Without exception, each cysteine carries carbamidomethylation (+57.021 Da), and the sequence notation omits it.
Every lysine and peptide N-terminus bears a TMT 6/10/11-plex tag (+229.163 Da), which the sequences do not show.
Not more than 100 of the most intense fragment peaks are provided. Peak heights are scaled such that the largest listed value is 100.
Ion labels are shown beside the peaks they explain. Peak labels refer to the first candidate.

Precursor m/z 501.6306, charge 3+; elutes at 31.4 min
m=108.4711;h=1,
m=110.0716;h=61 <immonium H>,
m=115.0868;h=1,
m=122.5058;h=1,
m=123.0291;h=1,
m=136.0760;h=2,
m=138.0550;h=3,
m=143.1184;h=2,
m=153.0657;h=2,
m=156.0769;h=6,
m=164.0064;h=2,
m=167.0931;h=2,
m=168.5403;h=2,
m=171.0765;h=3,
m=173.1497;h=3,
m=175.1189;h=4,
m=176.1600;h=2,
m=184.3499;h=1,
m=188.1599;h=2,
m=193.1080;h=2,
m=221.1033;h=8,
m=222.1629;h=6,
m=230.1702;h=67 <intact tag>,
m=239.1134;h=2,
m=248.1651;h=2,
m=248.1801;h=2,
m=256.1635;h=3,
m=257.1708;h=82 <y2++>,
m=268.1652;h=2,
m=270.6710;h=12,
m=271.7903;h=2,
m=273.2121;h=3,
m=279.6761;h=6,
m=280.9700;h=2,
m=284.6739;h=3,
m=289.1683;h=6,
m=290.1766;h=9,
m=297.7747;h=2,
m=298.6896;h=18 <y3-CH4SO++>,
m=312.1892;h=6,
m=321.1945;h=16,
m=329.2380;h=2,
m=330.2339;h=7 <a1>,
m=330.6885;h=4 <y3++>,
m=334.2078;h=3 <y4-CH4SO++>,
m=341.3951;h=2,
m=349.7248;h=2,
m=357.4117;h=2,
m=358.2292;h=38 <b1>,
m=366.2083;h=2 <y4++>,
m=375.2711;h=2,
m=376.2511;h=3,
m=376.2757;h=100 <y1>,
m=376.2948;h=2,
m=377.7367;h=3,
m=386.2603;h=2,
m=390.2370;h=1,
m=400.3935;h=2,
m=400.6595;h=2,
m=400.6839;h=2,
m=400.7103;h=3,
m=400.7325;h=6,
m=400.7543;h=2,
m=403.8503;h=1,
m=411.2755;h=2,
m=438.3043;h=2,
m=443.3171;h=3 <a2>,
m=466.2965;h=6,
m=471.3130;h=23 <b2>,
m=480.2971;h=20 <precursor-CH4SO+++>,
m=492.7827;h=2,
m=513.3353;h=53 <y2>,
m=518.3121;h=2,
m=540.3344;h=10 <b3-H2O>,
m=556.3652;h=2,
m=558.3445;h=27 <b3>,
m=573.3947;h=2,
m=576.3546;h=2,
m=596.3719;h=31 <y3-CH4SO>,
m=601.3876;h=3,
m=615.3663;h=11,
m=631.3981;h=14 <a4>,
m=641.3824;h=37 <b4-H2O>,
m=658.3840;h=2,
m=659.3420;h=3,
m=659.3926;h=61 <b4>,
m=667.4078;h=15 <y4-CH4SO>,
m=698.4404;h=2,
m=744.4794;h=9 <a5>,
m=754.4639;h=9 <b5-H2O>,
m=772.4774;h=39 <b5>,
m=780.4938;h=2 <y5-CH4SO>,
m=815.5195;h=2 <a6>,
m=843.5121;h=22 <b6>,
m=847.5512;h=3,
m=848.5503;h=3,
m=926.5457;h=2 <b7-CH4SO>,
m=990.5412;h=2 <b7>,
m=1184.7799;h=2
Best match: QISTLAM(+15.99)HK
Reliability: 0.99
Mods: oxidation on M7
Formula: C60[13C]8H117N15[15N]2O18S
Calculated monoisotopic mass: 1501.8692 Da
Precursor mass error: +0.5 ppm
Backbone bonds with an ion: 8 of 8
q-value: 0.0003
Observed mass: 1501.870 Da
Residues the ladder does not order: none

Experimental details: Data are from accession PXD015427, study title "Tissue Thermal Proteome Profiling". The sample originates from Rattus norvegicus. Enzyme used for proteolysis: trypsin. Precursors were fragmented using HCD; instrument: Q Exactive.